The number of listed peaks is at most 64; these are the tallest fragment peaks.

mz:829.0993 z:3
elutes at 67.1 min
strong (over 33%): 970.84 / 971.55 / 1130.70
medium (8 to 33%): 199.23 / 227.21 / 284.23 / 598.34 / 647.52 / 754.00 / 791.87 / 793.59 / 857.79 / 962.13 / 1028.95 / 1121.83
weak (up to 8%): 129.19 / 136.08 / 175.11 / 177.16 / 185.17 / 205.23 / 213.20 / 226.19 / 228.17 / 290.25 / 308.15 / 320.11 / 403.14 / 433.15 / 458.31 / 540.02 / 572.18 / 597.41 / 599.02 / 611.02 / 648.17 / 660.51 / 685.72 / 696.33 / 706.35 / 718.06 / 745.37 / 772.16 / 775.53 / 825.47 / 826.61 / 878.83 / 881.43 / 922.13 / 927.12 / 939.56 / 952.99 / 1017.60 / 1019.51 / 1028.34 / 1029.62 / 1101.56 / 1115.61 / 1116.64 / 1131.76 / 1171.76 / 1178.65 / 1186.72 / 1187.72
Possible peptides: {"ILGFDPEKNFEVRDEVIAHTR": "99%"}
Bond coverage: 12 of 20
Source protein: Transketolase (tkt, A0QWY0)
Position in protein: 298-318
Taxon: Mycolicibacterium smegmatis
Observed mass: 2484.276 Da
Labelled peaks:
175.11 y1
199.23 a2
227.21 b2
284.23 b3
597.41 y5
598.34 y10^2
647.52 y16^3
696.33 y6
754.00 y19^3
791.87 y20^3
793.59 y13^2
825.47 y7
857.79 y14^2
922.13 y15^2
970.84 y16^2
1101.56 y18^2
1186.72 y20^2

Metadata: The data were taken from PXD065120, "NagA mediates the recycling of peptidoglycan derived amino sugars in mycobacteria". The analysed material came from Mycolicibacterium smegmatis. Conditions of this sample: material: whole cells; medium: Middlebrook 7H9; time: mid-exponential phase (OD600 0.8); genotype: wild type. Protein digestion was performed with trypsin. Spectra were acquired on Orbitrap Fusion. Fragment m/z values are accurate only to about 0.5.